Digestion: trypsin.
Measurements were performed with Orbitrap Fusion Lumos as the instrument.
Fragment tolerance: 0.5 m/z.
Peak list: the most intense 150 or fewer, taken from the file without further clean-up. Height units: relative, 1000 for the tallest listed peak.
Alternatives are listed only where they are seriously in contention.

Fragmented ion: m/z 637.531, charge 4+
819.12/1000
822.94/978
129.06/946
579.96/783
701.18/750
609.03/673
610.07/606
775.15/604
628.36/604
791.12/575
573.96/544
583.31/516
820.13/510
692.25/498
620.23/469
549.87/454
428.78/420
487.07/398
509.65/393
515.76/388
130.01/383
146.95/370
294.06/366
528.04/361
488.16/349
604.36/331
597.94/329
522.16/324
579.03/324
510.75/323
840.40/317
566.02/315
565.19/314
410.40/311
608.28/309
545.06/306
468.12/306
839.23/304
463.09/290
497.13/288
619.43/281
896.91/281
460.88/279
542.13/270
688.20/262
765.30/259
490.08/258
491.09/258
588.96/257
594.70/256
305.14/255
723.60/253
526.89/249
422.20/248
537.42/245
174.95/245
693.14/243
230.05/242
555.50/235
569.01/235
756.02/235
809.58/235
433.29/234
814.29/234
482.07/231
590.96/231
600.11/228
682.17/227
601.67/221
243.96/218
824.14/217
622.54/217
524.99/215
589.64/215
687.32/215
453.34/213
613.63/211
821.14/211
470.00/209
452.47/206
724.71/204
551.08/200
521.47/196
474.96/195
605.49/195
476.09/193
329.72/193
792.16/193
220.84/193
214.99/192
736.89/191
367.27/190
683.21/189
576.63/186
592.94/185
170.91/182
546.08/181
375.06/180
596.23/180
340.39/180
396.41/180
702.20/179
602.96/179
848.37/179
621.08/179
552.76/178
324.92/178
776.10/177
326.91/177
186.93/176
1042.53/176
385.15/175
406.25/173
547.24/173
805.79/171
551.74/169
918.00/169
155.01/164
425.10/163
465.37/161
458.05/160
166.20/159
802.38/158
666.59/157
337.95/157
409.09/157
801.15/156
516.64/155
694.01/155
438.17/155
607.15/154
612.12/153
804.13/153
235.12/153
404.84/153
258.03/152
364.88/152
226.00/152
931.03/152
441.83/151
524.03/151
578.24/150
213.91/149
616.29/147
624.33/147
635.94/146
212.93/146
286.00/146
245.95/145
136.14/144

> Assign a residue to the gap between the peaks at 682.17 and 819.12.
gap=136.95; residue=histidine (H); residue mass=137.06

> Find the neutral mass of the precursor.
2546.095 Da, which is the difference m/z − 1.00728 multiplied by 4.

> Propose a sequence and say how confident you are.
RQENPGHPGGAGGGEQDFM[Oxidation]SDLM[Oxidation]K
Probability: 99%

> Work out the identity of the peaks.
129.06 a1+ or y1-H2O+, 146.95 y1+, 294.06 y2+, 487.07 b9++, 515.76 b10++, 522.16 y4+, 528.04 b4+, 579.96 b12++, 597.94 b18+++, 608.28 b13++, 609.03 y5+, 682.17 b6+, 701.18 b15++, 723.60 y13++, 756.02 y6+, 765.30 b16++, 819.12 b7+, 820.13 b7+ isotope, 822.94 b17++

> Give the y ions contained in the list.
y1, y2, y4, y5, y6 and y13.

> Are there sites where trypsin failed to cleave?
1 altogether: after R1.

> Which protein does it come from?
Amyloid beta A4 precursor protein-binding family B member 1-interacting protein (APBB1IP, Q7Z5R6), residues 633 to 656.

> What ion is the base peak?
It is b7+ at m/z 819.12: the first 7 residues (RQENPGH), charge 1+.